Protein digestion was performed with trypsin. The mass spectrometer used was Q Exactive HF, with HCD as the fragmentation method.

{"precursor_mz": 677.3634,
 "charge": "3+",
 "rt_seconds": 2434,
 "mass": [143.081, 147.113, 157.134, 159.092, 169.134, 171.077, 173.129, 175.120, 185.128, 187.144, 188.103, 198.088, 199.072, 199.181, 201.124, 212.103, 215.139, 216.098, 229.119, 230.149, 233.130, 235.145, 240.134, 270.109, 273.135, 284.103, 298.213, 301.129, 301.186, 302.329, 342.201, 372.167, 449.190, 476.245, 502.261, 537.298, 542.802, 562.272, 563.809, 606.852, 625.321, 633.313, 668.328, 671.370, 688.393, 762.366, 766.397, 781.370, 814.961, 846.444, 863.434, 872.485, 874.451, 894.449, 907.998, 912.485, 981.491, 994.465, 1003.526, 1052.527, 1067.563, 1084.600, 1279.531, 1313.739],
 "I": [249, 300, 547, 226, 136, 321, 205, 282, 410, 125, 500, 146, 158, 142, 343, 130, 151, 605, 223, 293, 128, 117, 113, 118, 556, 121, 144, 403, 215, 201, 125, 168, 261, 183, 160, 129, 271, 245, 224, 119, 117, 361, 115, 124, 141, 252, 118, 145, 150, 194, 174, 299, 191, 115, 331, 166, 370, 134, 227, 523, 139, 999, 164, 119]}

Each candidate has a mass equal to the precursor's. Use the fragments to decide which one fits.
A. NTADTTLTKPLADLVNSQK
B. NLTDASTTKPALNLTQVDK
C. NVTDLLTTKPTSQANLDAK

NTADTTLTKPLADLVNSQK, listed as A. Matching b and y ions: 12 for A, 1 for B and 2 for C.

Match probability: 99%
Identified fragments: 1084.600 y_10, 216.098 b_2, 188.103 a_2, 907.998 y_17++, 147.113 y_1, 872.485 y_16++, 542.802 y_10++, 874.451 y_8, 476.245 y_4, 199.072 b_2-NH3, 814.961 y_15++, 198.088 b_2-H2O, 688.393 y_6, 1067.563 y_10-NH3, 1313.739 y_12, 606.852 y_11++, 270.109 b_3-NH3
Further peaks fit a co-eluting peptide: AILLTTHAMDEAEALC(+57.02)NR, charge 3, m/z 677.00; its peaks: 175.120 y_1, 185.128 b_2, 298.213 b_3, 449.190 y_3, 562.272 y_4, 633.313 y_5, 1279.531 y_11